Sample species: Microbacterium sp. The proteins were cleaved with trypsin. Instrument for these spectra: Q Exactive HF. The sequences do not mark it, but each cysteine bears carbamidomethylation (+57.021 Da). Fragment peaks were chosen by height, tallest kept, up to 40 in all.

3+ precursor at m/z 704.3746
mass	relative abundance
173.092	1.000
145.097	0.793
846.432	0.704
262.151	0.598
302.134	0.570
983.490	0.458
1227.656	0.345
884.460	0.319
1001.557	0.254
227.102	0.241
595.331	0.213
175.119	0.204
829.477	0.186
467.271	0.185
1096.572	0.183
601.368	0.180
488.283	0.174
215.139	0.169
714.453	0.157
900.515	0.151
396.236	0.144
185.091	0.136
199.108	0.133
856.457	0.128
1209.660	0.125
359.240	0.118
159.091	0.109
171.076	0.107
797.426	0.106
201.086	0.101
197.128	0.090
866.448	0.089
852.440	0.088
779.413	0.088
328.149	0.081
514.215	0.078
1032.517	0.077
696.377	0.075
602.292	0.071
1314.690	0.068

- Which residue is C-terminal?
  That is arginine (R).

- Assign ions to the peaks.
  175.119 (y1) | 359.240 (y3) | 488.283 (y4) | 601.368 (y5) | 714.453 (y6) | 829.477 (y7) | 900.515 (y8) | 1001.557 (y9) | 1227.656 (y11) | 1314.690 (y12) | 396.236 (b4) | 467.271 (b5) | 595.331 (b6) | 696.377 (b7) | 797.426 (b8) | 884.460 (b9) | 779.413 (b8-H2O) | 866.448 (b9-H2O) | 302.134 (int ETA) | 328.149 (int PET) | 514.215 (int PETAD)

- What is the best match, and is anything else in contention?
  RAPAAQTTSPETADLLEALR
Estimated confidence: 0.99

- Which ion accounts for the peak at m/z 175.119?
  m/z 175.119 is assigned as y1, that is, the last residue (R), charge 1+.

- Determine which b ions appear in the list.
  b4, b5, b6, b7, b8 and b9.

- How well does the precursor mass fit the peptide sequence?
  The theoretical m/z is 704.3746, which gives an error of +0.1 ppm.

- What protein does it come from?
  Septation protein SepH (sepH, A0ACD4BB07, Microbacterium maritypicum), residues 250 to 269 (shared; other genes: 2).